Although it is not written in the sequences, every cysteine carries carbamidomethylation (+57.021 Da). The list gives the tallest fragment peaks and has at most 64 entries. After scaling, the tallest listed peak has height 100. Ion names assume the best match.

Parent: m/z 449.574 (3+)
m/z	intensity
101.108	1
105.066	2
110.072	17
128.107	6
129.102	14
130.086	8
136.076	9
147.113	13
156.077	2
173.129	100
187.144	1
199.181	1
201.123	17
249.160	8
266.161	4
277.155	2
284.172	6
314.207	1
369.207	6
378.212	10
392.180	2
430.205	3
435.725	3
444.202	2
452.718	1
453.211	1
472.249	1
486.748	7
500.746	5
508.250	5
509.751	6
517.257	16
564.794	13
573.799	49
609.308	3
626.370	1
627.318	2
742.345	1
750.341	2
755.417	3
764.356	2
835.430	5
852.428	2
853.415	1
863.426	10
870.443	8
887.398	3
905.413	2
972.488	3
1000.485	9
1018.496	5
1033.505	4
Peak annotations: 147.113 [y1], 284.172 [y2], 626.370 [y5], 755.417 [y6], 378.212 [y6^2], 870.443 [y7], 435.725 [y7^2], 1033.505 [y8], 517.257 [y8^2], 573.799 [y9^2], 201.123 [b2], 314.207 [b3], 129.102 [y1-H2O], 130.086 [y1-NH3], 266.161 [y2-H2O], 369.207 [y6-H2O^2], 852.428 [y7-H2O], 853.415 [y7-NH3], 508.250 [y8-H2O^2], 564.794 [y9-H2O^2], 173.129 [a2], 249.160 [internal LY-CO], 277.155 [internal LY], 392.180 [internal LYD], 472.249 [internal ERSV], 101.108 [imm(K)], 110.072 [imm(H)], 136.076 [imm(Y)]
Best hit: SILYDERSVHK
Estimated confidence: 99%
Chemical formula: C59H95N17O19
Theoretical neutral mass: 1345.6990 Da
Cleavages seen: 7 of 10
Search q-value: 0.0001
Source protein: Proteasome subunit alpha type-2 (PSMA2, P25787)
Neutral mass: 1345.700 Da

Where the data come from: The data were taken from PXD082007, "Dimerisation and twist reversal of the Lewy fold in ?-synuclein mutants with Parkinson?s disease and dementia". Taxon: Homo sapiens. The peptides come from proteins digested with trypsin. Fragmentation = HCD.